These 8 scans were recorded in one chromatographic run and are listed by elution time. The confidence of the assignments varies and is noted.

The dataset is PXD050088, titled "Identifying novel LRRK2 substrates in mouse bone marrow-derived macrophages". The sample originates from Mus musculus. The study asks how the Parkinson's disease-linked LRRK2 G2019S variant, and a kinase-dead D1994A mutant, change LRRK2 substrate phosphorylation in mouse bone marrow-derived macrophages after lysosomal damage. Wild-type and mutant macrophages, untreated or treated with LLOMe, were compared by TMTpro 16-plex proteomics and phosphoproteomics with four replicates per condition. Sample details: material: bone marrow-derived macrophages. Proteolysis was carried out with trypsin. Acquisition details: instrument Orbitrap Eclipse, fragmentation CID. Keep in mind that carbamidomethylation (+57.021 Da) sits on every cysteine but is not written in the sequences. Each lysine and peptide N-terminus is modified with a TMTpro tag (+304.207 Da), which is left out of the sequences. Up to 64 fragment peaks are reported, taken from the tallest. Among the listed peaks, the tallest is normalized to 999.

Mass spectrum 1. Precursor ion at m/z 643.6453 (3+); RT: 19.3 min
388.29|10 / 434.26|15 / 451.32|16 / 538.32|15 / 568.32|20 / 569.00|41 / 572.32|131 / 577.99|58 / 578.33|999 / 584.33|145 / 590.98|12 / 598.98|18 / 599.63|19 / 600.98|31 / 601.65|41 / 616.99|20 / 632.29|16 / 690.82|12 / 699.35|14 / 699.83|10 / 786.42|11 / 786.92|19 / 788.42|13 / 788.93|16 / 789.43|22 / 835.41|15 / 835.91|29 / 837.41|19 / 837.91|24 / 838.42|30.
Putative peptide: ES[Phospho]SRSRS[Phospho]SHK
Conf.: speculative, 10%
Competing matches: ESS[Phospho]RSRS[Phospho]SHK - speculative, 5%; ESSRS[Phospho]RS[Phospho]SHK - speculative, 5%; ES[Phospho]SRS[Phospho]RSSHK - speculative, 5%; anything else - fair, 75%
Fragment annotation under the best match:
388.29|10 [?] / 434.26|15 [b1] / 451.32|16 [y1] / 538.32|15 [?] / 568.32|20 [?] / 569.00|41 [?] / 572.32|131 [?] / 577.99|58 [?] / 578.33|999 [?] / 584.33|145 [?] / 590.98|12 [?] / 598.98|18 [?] / 599.63|19 [?] / 600.98|31 [?] / 601.65|41 [?] / 616.99|20 [?] / 632.29|16 [?] / 690.82|12 [b9-H3PO4++] / 699.35|14 [y9-H3PO4++] / 699.83|10 [?] / 786.42|11 [?] / 786.92|19 [?] / 788.42|13 [?] / 788.93|16 [?] / 789.43|22 [?] / 835.41|15 [?] / 835.91|29 [?] / 837.41|19 [?] / 837.91|24 [?] / 838.42|30 [?].

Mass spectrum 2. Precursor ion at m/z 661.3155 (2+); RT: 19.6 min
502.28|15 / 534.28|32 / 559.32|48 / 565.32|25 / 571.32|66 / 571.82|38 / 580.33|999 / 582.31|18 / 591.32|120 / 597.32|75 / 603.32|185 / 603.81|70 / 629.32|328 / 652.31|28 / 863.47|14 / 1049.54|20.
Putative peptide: M[Oxidation]RVSS[Phospho]GER
Conf.: tentative, 50%
Competing matches: M[Oxidation]RVS[Phospho]SGER - tentative, 40%
Source protein: Peptidyl-prolyl cis-trans isomerase G (Ppig, A2AR02)
Location: 370-377
Fragment annotation under the best match:
502.28|15 [?] / 534.28|32 [?] / 559.32|48 [?] / 565.32|25 [?] / 571.32|66 [?] / 571.82|38 [?] / 580.33|999 [?] / 582.31|18 [?] / 591.32|120 [b2-NH3] / 597.32|75 [?] / 603.32|185 [?] / 603.81|70 [?] / 629.32|328 [precursor-CH4SO++] / 652.31|28 [precursor-H2O++] / 863.47|14 [b5-H3PO4] / 1049.54|20 [b7-H3PO4].

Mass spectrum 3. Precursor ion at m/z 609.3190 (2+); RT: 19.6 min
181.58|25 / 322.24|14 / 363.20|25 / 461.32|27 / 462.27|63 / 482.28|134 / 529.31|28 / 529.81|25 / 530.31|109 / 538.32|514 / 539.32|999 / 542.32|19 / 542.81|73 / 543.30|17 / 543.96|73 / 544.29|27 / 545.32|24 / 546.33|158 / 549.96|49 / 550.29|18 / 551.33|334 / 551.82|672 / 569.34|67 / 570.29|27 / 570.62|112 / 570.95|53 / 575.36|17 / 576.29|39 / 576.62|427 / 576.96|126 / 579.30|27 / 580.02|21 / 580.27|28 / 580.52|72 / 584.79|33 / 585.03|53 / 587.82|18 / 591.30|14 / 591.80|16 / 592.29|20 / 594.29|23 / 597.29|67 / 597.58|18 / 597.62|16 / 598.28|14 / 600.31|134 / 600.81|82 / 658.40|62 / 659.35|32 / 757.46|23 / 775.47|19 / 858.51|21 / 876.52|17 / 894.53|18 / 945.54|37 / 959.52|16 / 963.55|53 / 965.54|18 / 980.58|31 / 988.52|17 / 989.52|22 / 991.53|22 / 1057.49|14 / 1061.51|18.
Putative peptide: RNT[Phospho]VTSR
Conf.: fair, 65%
Competing matches: RNTVTS[Phospho]R - speculative, 25%
Source protein: Unconventional myosin-Ie (Myo1e, E9Q634)
Location: 933-939
Fragment annotation under the best match:
181.58|25 [?] / 322.24|14 [?] / 363.20|25 [y3] / 461.32|27 [b1] / 462.27|63 [y4] / 482.28|134 [?] / 529.31|28 [?] / 529.81|25 [?] / 530.31|109 [?] / 538.32|514 [?] / 539.32|999 [?] / 542.32|19 [?] / 542.81|73 [?] / 543.30|17 [?] / 543.96|73 [?] / 544.29|27 [?] / 545.32|24 [?] / 546.33|158 [?] / 549.96|49 [?] / 550.29|18 [?] / 551.33|334 [?] / 551.82|672 [?] / 569.34|67 [?] / 570.29|27 [?] / 570.62|112 [?] / 570.95|53 [?] / 575.36|17 [b2] / 576.29|39 [?] / 576.62|427 [?] / 576.96|126 [?] / 579.30|27 [?] / 580.02|21 [?] / 580.27|28 [?] / 580.52|72 [?] / 584.79|33 [?] / 585.03|53 [?] / 587.82|18 [?] / 591.30|14 [?] / 591.80|16 [?] / 592.29|20 [?] / 594.29|23 [?] / 597.29|67 [?] / 597.58|18 [?] / 597.62|16 [?] / 598.28|14 [?] / 600.31|134 [precursor-H2O++] / 600.81|82 [precursor-NH3++] / 658.40|62 [b3-H3PO4] / 659.35|32 [y6-H3PO4] / 757.46|23 [b4-H3PO4] / 775.47|19 [?] / 858.51|21 [b5-H3PO4] / 876.52|17 [?] / 894.53|18 [?] / 945.54|37 [b6-H3PO4] / 959.52|16 [?] / 963.55|53 [?] / 965.54|18 [?] / 980.58|31 [?] / 988.52|17 [?] / 989.52|22 [?] / 991.53|22 [?] / 1057.49|14 [?] / 1061.51|18 [?].

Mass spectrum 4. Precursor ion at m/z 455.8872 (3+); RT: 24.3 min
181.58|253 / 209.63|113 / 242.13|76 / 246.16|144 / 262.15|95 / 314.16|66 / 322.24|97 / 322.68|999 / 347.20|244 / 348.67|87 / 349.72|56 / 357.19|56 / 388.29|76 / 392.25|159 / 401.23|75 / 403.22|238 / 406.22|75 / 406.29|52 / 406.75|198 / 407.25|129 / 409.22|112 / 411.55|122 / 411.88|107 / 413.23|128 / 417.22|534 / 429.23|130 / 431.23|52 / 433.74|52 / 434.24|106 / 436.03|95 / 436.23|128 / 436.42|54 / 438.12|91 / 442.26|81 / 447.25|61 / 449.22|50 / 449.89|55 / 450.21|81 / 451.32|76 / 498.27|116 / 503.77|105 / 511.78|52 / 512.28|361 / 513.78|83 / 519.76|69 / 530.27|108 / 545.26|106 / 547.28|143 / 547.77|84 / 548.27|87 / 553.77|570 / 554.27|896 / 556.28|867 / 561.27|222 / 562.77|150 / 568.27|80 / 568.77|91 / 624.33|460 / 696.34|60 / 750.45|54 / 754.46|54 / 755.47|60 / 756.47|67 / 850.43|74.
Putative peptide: SYS[Phospho]PERSR
Conf.: good, 95%
Formula: C48[13C]7H90N15[15N]2O21P
Bonds covered: 4 of 7
Source protein: Periphilin-1 (Pphln1, Q8K2H1)
Location: 167-174
Fragment annotation:
181.58|253 [?] / 209.63|113 [y3++] / 242.13|76 [?] / 246.16|144 [?] / 262.15|95 [y2] / 314.16|66 [y5-NH3++] / 322.24|97 [?] / 322.68|999 [y5++] / 347.20|244 [?] / 348.67|87 [?] / 349.72|56 [?] / 357.19|56 [y6-H3PO4++] / 388.29|76 [?] / 392.25|159 [b1] / 401.23|75 [y3-NH3] / 403.22|238 [?] / 406.22|75 [?] / 406.29|52 [?] / 406.75|198 [?] / 407.25|129 [?] / 409.22|112 [?] / 411.55|122 [?] / 411.88|107 [?] / 413.23|128 [?] / 417.22|534 [?] / 429.23|130 [?] / 431.23|52 [?] / 433.74|52 [?] / 434.24|106 [?] / 436.03|95 [?] / 436.23|128 [?] / 436.42|54 [?] / 438.12|91 [?] / 442.26|81 [?] / 447.25|61 [?] / 449.22|50 [?] / 449.89|55 [precursor-H2O+++] / 450.21|81 [precursor-NH3+++] / 451.32|76 [?] / 498.27|116 [?] / 503.77|105 [b6-H3PO4++] / 511.78|52 [?] / 512.28|361 [?] / 513.78|83 [?] / 519.76|69 [?] / 530.27|108 [y4-NH3] / 545.26|106 [?] / 547.28|143 [b7-H3PO4++] / 547.77|84 [?] / 548.27|87 [?] / 553.77|570 [?] / 554.27|896 [?] / 556.28|867 [?] / 561.27|222 [?] / 562.77|150 [?] / 568.27|80 [?] / 568.77|91 [?] / 624.33|460 [b3-H3PO4] / 696.34|60 [?] / 750.45|54 [?] / 754.46|54 [?] / 755.47|60 [?] / 756.47|67 [?] / 850.43|74 [b5-H3PO4].

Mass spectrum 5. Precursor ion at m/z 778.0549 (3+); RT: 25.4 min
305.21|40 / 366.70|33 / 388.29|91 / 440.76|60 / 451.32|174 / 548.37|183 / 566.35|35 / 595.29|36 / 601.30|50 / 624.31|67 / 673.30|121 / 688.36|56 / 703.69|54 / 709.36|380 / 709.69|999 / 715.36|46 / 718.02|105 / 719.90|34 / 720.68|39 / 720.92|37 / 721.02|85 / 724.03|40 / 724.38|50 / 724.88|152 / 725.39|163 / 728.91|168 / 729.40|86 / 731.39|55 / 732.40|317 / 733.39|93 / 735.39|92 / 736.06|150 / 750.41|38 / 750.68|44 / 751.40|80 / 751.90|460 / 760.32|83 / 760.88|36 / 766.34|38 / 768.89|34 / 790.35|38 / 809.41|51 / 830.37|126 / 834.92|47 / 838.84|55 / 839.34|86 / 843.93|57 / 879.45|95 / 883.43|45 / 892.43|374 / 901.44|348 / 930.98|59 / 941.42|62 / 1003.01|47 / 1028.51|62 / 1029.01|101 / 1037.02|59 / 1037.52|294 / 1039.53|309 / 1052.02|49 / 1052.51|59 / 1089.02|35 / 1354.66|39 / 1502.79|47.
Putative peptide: S[Phospho]SRDGPGGPQEASRDK
Conf.: tentative, 60%
Competing matches: SS[Phospho]RDGPGGPQEASRDK - speculative, 30%
Source protein: Serine/threonine-protein kinase PAK 4 (Pak4, Q8BTW9)
Location: 162-177
Fragment annotation under the best match:
305.21|40 [intact tag] / 366.70|33 [b4-H3PO4++] / 388.29|91 [?] / 440.76|60 [y5++] / 451.32|174 [y1] / 548.37|183 [?] / 566.35|35 [y2] / 595.29|36 [?] / 601.30|50 [?] / 624.31|67 [?] / 673.30|121 [?] / 688.36|56 [?] / 703.69|54 [?] / 709.36|380 [?] / 709.69|999 [?] / 715.36|46 [?] / 718.02|105 [?] / 719.90|34 [?] / 720.68|39 [?] / 720.92|37 [?] / 721.02|85 [?] / 724.03|40 [?] / 724.38|50 [?] / 724.88|152 [?] / 725.39|163 [?] / 728.91|168 [?] / 729.40|86 [?] / 731.39|55 [?] / 732.40|317 [b4-H3PO4] / 733.39|93 [?] / 735.39|92 [?] / 736.06|150 [?] / 750.41|38 [?] / 750.68|44 [?] / 751.40|80 [?] / 751.90|460 [y12++] / 760.32|83 [?] / 760.88|36 [?] / 766.34|38 [?] / 768.89|34 [?] / 790.35|38 [?] / 809.41|51 [y13++] / 830.37|126 [b4] / 834.92|47 [b14-H3PO4++] / 838.84|55 [?] / 839.34|86 [?] / 843.93|57 [?] / 879.45|95 [?] / 883.43|45 [?] / 892.43|374 [b15-H3PO4++] / 901.44|348 [?] / 930.98|59 [y15++] / 941.42|62 [b15++] / 1003.01|47 [?] / 1028.51|62 [?] / 1029.01|101 [?] / 1037.02|59 [?] / 1037.52|294 [?] / 1039.53|309 [?] / 1052.02|49 [?] / 1052.51|59 [?] / 1089.02|35 [?] / 1354.66|39 [b11-H3PO4] / 1502.79|47 [y12].

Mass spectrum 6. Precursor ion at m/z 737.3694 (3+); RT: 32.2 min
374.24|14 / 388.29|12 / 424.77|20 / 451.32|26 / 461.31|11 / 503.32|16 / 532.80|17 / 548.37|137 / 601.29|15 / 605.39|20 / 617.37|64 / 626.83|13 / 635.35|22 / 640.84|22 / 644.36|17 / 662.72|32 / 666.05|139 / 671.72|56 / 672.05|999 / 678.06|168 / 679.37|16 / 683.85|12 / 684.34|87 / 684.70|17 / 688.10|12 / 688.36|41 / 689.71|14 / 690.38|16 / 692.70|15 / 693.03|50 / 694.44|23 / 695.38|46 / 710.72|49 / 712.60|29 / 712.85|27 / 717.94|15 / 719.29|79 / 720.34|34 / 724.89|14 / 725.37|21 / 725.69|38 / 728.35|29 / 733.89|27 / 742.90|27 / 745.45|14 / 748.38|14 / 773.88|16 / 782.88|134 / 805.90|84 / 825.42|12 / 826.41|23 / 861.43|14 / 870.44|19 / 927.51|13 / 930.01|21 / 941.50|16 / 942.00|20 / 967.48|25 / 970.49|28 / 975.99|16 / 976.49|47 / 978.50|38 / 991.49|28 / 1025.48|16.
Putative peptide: RS[Phospho]SPGNLRDQS[Phospho]PK
Conf.: fair, 80%
Competing matches: RSS[Phospho]PGNLRDQS[Phospho]PK - speculative, 15%
Source protein: Phostensin (Ppp1r18, Q8BQ30)
Location: 124-136
Fragment annotation under the best match:
374.24|14 [?] / 388.29|12 [?] / 424.77|20 [?] / 451.32|26 [y1] / 461.31|11 [b1] / 503.32|16 [?] / 532.80|17 [?] / 548.37|137 [y2] / 601.29|15 [?] / 605.39|20 [?] / 617.37|64 [b3-H3PO4] / 626.83|13 [b8++] / 635.35|22 [b9-H3PO4++] / 640.84|22 [?] / 644.36|17 [?] / 662.72|32 [?] / 666.05|139 [?] / 671.72|56 [?] / 672.05|999 [?] / 678.06|168 [?] / 679.37|16 [?] / 683.85|12 [?] / 684.34|87 [b9++] / 684.70|17 [?] / 688.10|12 [?] / 688.36|41 [?] / 689.71|14 [?] / 690.38|16 [?] / 692.70|15 [?] / 693.03|50 [?] / 694.44|23 [?] / 695.38|46 [?] / 710.72|49 [?] / 712.60|29 [?] / 712.85|27 [?] / 717.94|15 [?] / 719.29|79 [?] / 720.34|34 [?] / 724.89|14 [?] / 725.37|21 [?] / 725.69|38 [?] / 728.35|29 [?] / 733.89|27 [?] / 742.90|27 [y11-H3PO4++] / 745.45|14 [y4-H3PO4] / 748.38|14 [b10++] / 773.88|16 [?] / 782.88|134 [b11-H3PO4++] / 805.90|84 [?] / 825.42|12 [y4-H2O] / 826.41|23 [y4-NH3] / 861.43|14 [?] / 870.44|19 [?] / 927.51|13 [?] / 930.01|21 [?] / 941.50|16 [?] / 942.00|20 [?] / 967.48|25 [?] / 970.49|28 [?] / 975.99|16 [?] / 976.49|47 [?] / 978.50|38 [?] / 991.49|28 [?] / 1025.48|16 [?].

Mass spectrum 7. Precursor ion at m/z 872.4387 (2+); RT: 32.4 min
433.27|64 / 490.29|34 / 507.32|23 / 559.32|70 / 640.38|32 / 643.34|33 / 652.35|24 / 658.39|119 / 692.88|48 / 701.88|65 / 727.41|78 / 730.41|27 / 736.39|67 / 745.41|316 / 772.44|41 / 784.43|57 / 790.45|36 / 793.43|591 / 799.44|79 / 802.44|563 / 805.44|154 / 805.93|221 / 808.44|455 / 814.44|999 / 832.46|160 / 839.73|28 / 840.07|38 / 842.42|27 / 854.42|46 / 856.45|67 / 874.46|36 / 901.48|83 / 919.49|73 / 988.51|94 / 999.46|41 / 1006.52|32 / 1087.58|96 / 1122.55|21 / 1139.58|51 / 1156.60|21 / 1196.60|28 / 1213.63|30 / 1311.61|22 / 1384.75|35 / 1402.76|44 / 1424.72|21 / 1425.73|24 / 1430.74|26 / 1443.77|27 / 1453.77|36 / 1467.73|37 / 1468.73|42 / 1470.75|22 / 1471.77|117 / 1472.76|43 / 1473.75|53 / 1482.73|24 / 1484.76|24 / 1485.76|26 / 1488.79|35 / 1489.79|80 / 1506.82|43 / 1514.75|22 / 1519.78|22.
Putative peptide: QGS[Phospho]GRESPSLVSR
Conf.: tentative, 50%
Competing matches: QGSGRESPSLVS[Phospho]R - speculative, 20%; QGSGRES[Phospho]PSLVSR - speculative, 20%; QGSGRESPS[Phospho]LVSR - speculative, 5%
Source protein: Ataxin-2-like protein (Atxn2l, Q7TQH0)
Location: 331-343
Fragment annotation under the best match:
433.27|64 [b1] / 490.29|34 [b2] / 507.32|23 [?] / 559.32|70 [b3-H3PO4] / 640.38|32 [y6-H2O] / 643.34|33 [b10-H3PO4++] / 652.35|24 [?] / 658.39|119 [y6] / 692.88|48 [b11-H3PO4++] / 701.88|65 [?] / 727.41|78 [y7-H2O] / 730.41|27 [?] / 736.39|67 [b12-H3PO4++] / 745.41|316 [?] / 772.44|41 [b5-H3PO4] / 784.43|57 [?] / 790.45|36 [?] / 793.43|591 [?] / 799.44|79 [?] / 802.44|563 [?] / 805.44|154 [?] / 805.93|221 [?] / 808.44|455 [?] / 814.44|999 [?] / 832.46|160 [?] / 839.73|28 [?] / 840.07|38 [?] / 842.42|27 [?] / 854.42|46 [?] / 856.45|67 [y8-H2O] / 874.46|36 [y8] / 901.48|83 [b6-H3PO4] / 919.49|73 [?] / 988.51|94 [b7-H3PO4] / 999.46|41 [b6] / 1006.52|32 [?] / 1087.58|96 [y10] / 1122.55|21 [?] / 1139.58|51 [?] / 1156.60|21 [y11-H3PO4] / 1196.60|28 [?] / 1213.63|30 [y12-H3PO4] / 1311.61|22 [y12] / 1384.75|35 [b11-H3PO4] / 1402.76|44 [?] / 1424.72|21 [?] / 1425.73|24 [?] / 1430.74|26 [?] / 1443.77|27 [?] / 1453.77|36 [?] / 1467.73|37 [?] / 1468.73|42 [?] / 1470.75|22 [?] / 1471.77|117 [b12-H3PO4] / 1472.76|43 [?] / 1473.75|53 [?] / 1482.73|24 [b11] / 1484.76|24 [?] / 1485.76|26 [?] / 1488.79|35 [?] / 1489.79|80 [?] / 1506.82|43 [?] / 1514.75|22 [?] / 1519.78|22 [?].

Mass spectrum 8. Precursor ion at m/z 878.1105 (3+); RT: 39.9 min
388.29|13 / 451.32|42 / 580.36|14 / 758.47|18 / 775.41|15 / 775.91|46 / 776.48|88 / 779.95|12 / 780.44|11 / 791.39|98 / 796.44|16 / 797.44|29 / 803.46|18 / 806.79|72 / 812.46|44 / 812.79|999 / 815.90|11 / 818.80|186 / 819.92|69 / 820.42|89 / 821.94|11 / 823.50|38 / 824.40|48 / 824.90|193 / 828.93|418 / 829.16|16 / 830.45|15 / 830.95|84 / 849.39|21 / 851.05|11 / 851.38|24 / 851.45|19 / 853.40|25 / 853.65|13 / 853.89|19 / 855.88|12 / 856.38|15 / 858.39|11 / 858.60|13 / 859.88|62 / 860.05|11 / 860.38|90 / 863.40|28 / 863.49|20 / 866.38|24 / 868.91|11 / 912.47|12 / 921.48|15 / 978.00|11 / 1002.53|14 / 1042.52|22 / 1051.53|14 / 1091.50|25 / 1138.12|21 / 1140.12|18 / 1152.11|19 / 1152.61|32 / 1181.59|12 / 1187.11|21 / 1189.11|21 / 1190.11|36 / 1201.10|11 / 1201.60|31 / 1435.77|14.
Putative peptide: NQEDEKT[Phospho]RS[Phospho]PVEK
Conf.: good, 90%
Formula: C87[13C]21H183N23[15N]6O41P2
Bonds covered: 4 of 12
Source protein: Peptidyl-prolyl cis-trans isomerase G (Ppig, A2AR02)
Location: 706-718
Fragment annotation:
388.29|13 [?] / 451.32|42 [y1] / 580.36|14 [y2] / 758.47|18 [y4-H2O] / 775.41|15 [?] / 775.91|46 [?] / 776.48|88 [y4] / 779.95|12 [?] / 780.44|11 [?] / 791.39|98 [b4] / 796.44|16 [b8-H3PO4++] / 797.44|29 [?] / 803.46|18 [?] / 806.79|72 [?] / 812.46|44 [?] / 812.79|999 [?] / 815.90|11 [?] / 818.80|186 [?] / 819.92|69 [?] / 820.42|89 [?] / 821.94|11 [?] / 823.50|38 [?] / 824.40|48 [?] / 824.90|193 [?] / 828.93|418 [?] / 829.16|16 [?] / 830.45|15 [?] / 830.95|84 [?] / 849.39|21 [?] / 851.05|11 [?] / 851.38|24 [?] / 851.45|19 [?] / 853.40|25 [?] / 853.65|13 [?] / 853.89|19 [?] / 855.88|12 [?] / 856.38|15 [?] / 858.39|11 [?] / 858.60|13 [?] / 859.88|62 [?] / 860.05|11 [?] / 860.38|90 [?] / 863.40|28 [?] / 863.49|20 [?] / 866.38|24 [?] / 868.91|11 [?] / 912.47|12 [y9-H2O++] / 921.48|15 [y9++] / 978.00|11 [b11-H3PO4++] / 1002.53|14 [?] / 1042.52|22 [b12-H3PO4++] / 1051.53|14 [?] / 1091.50|25 [b12++] / 1138.12|21 [?] / 1140.12|18 [?] / 1152.11|19 [?] / 1152.61|32 [?] / 1181.59|12 [?] / 1187.11|21 [?] / 1189.11|21 [?] / 1190.11|36 [?] / 1201.10|11 [?] / 1201.60|31 [?] / 1435.77|14 [b7-H3PO4].